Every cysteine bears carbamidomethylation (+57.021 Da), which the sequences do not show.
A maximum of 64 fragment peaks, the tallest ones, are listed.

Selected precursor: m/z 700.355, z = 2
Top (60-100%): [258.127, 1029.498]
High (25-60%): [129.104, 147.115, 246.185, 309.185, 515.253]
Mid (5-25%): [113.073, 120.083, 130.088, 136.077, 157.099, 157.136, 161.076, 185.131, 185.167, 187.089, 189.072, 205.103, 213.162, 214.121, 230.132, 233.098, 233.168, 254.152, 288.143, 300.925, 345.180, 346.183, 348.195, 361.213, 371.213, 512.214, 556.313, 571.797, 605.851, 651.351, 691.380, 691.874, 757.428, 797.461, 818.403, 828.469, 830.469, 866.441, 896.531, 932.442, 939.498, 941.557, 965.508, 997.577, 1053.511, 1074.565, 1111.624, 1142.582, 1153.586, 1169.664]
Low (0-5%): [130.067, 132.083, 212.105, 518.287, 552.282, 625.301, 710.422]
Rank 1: AWLPNANDIEEK - near certain, 99%
Mods: none | Protein match: Alpha-ketoacid dehydrogenase subunit beta (RAK27_16745, A0AAW9KDU2) | Species: Carnobacterium maltaromaticum | Precursor neutral mass: 1398.695 Da | Peptide ends: one end was not made by the enzyme | Order taken from the database: A1-W2, A6-D8, I9-E11
Assignments:
- y1-H2O, 129.104
- y1-NH3, 130.088
- y1, 147.115
- a2, 230.132
- b2, 258.127
- b3, 371.213
- int. PNAND, 512.214
- y9++, 515.253
- y4, 518.287
- y10++, 571.797
- int. PNANDI, 625.301
- y7, 818.403
- y8, 932.442
- y9, 1029.498
- y10, 1142.582

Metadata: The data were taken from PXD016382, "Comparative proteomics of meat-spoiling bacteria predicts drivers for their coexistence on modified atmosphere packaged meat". Cleavage enzyme: trypsin. Data were collected with HCD fragmentation on Q Exactive HF-X.